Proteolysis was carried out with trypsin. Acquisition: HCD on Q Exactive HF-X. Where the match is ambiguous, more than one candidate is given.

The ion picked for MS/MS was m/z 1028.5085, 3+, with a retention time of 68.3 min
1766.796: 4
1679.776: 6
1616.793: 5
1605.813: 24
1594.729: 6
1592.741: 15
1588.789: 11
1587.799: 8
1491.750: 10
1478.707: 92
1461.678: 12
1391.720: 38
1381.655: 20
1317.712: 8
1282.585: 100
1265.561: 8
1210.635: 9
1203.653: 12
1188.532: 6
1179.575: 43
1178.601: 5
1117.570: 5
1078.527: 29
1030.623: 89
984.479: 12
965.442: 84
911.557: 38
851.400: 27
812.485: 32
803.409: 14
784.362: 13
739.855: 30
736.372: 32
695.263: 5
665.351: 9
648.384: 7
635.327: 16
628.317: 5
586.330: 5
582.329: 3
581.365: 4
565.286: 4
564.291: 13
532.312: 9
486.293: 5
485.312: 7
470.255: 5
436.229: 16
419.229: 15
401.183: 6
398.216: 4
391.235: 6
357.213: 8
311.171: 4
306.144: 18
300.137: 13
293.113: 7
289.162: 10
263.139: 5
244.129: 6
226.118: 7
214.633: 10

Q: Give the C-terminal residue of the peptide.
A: R, that is, arginine.

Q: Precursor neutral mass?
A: Using (m/z − 1.00728) × 3, the mass is 3082.504 Da.

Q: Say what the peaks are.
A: 226.118 b2-H2O, 244.129 b2, 263.139 int VY, 289.162 y2, 293.113 int YE, 300.137 int PVC, 311.171 int NPV, 357.213 b3, 401.183 int PVCT, 436.229 y3, 485.312 b4, 564.291 y4, 582.329 b5-H2O, 635.327 y5, 736.372 y6, 739.855 y13(2+), 803.409 b14(2+), 812.485 b7, 851.400 y7, 911.557 b8, 965.442 y8, 1078.527 y9, 1179.575 y10, 1203.653 b10, 1265.561 y11-NH3, 1282.585 y11, 1317.712 b11, 1381.655 y12, 1461.678 y13-NH3, 1478.707 y13, 1587.799 b14-H2O, 1588.789 b14-NH3, 1592.741 y14, 1605.813 b14, 1679.776 y15, 1766.796 y16

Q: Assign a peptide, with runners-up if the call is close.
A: KDIKDLVVYENSSNPVCTLNDTAQFNR
Posterior probability: 0.99
Alternatives: none

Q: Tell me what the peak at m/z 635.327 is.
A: The peak at m/z 635.327 is the ion y5, which here means the last 5 residues (AQFNR), charge 1+.

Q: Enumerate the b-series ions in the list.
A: b2, b3, b4, b7, b8, b10, b11 and b14.

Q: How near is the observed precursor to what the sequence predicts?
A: Compared with the calculated m/z (1028.5083), the error amounts to +0.2 ppm.

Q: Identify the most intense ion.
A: The peak at m/z 1282.585 is the ion y11, which here means the last 11 residues (CTLNDTAQFNR), charge 1+.